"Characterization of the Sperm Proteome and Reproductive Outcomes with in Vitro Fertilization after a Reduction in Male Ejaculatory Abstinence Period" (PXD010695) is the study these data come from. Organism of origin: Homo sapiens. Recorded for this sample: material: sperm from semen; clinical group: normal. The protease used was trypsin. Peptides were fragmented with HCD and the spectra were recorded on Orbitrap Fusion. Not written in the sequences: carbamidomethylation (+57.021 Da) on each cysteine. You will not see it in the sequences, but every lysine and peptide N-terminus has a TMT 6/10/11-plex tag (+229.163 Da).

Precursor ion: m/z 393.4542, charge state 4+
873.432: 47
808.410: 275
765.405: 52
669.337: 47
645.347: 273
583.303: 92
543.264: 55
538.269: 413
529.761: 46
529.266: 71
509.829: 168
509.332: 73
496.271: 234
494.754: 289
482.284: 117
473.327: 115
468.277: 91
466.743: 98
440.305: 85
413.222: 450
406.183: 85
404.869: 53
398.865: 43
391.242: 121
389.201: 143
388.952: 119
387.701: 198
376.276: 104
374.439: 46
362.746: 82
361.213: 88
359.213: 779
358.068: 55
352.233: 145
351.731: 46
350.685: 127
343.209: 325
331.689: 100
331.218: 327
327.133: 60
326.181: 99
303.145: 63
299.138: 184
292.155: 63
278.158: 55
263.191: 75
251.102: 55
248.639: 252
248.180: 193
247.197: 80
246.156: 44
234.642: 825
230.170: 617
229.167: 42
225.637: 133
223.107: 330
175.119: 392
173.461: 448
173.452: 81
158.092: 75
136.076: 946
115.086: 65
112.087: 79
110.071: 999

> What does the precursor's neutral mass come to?
1569.788 Da, found by subtracting 1.00728 from the m/z and multiplying the difference by 4.

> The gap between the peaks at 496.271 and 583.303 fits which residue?
The match is serine (S): gap 87.032, residue mass 87.032.

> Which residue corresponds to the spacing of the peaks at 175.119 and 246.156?
gap=71.037; residue=alanine (A); residue mass=71.037

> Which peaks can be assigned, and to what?
110.071 imm(H); 112.087 imm(R-NH3); 136.076 imm(Y); 158.092 y1-NH3; 175.119 y1; 223.107 int SY-CO; 230.170 intact tag; 246.156 y2; 248.639 b2^2; 251.102 int SY; 292.155 b3^2; 299.138 int YY-CO; 326.181 y3-NH3; 327.133 int YY; 331.218 a1; 331.689 y5^2; 343.209 y3; 359.213 b1; 388.952 precursor-H2O^4; 389.201 precursor-NH3^4; 404.869 y9^3; 413.222 y6^2; 468.277 a2; 482.284 y4-NH3; 494.754 y7^2; 496.271 b2; 529.266 y8-H2O^2; 529.761 y8-NH3^2; 538.269 y8^2; 583.303 b3; 645.347 y5-NH3; 808.410 y6-NH3

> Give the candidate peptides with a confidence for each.
EHSYYYRPAR
Confidence: near certain, 99%

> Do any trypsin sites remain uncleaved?
It has none.

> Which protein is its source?
Cilia- and flagella-associated protein 90 (CFAP90, A4QMS7), residues 40 to 49.

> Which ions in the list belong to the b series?
b1, b2 and b3.

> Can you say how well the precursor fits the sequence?
Calculation gives m/z 393.4546, hence an error of -0.9 ppm.